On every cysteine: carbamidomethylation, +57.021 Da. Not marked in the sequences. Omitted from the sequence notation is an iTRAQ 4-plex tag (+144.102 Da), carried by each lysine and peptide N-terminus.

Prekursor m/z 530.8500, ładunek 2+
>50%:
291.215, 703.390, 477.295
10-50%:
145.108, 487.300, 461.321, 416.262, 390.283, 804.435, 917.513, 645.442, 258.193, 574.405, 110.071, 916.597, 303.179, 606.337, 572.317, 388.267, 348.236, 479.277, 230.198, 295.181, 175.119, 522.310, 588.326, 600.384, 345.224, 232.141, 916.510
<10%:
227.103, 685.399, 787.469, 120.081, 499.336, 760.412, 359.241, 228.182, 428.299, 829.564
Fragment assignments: 291.22 = y1 +K | 390.28 = y2 +V | 461.32 = y3 +A | 574.41 = y4 +L | 645.44 = y5 +A | 829.56 = y7 +AL | 232.14 = b1 +S | 303.18 = b2 +A | 416.26 = b3 +L | 487.30 = b4 +A | 600.38 = b5 +L | 388.27 = a3 | 145.11 = cleaved tag
Proposed sequence: SALALAVK, 99%
Chemical formula: C43[13C]6H89N11[15N]2O12
Precursor mass error: -3.9 ppm
Bonds covered: 7 of 7
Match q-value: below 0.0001

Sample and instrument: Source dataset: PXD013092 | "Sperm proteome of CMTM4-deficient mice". Taxon: Mus musculus. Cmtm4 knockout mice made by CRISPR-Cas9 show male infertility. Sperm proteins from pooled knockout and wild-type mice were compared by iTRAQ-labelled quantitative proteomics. Sample details: material: sperm; itraq mix: Cmtm4 knockout and wild type. Digest: trypsin. Mass spectrometer: Q Exactive.